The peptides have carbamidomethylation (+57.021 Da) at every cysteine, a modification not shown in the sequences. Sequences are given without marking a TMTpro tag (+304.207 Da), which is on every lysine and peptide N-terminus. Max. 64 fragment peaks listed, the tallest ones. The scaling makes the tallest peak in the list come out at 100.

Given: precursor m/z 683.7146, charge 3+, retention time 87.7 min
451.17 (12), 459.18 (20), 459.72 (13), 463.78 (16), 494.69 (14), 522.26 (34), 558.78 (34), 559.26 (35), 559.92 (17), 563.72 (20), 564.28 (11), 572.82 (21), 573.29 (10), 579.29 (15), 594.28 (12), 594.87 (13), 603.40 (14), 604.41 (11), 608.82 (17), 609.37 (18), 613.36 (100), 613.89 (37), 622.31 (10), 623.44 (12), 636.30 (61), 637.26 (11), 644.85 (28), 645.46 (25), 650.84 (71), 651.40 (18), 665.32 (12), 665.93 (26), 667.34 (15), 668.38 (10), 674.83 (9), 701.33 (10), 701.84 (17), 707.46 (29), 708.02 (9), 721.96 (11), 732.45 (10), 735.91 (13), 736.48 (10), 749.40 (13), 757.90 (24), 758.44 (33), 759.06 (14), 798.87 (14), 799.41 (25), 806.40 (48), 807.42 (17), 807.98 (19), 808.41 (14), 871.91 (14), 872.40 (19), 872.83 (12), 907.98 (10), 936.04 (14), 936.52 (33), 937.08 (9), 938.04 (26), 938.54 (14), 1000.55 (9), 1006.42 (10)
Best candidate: EAPGLTAVTVGLGW[Trp->Kynurenin]DVR
How sure: 35%
Other possibilities: none of these - 65%
Measured neutral mass: 2048.122 Da
Assignments: y4 579.29; y5 636.30; y6 749.40; y7 806.40; y9 1006.42; b8(2+) 522.26; b9(2+) 572.82; b11(2+) 650.84; b12(2+) 707.46; b13(2+) 735.91; b16(2+) 938.04; b10-H2O(2+) 613.36; y5+i 637.26; y7+i 807.42

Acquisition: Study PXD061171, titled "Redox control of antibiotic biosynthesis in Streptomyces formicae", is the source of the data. Species: Streptomyces formicae. Proteolytic enzyme: trypsin. Acquisition details: instrument Orbitrap Eclipse, fragmentation CID. Fragment m/z values are accurate only to about 0.5.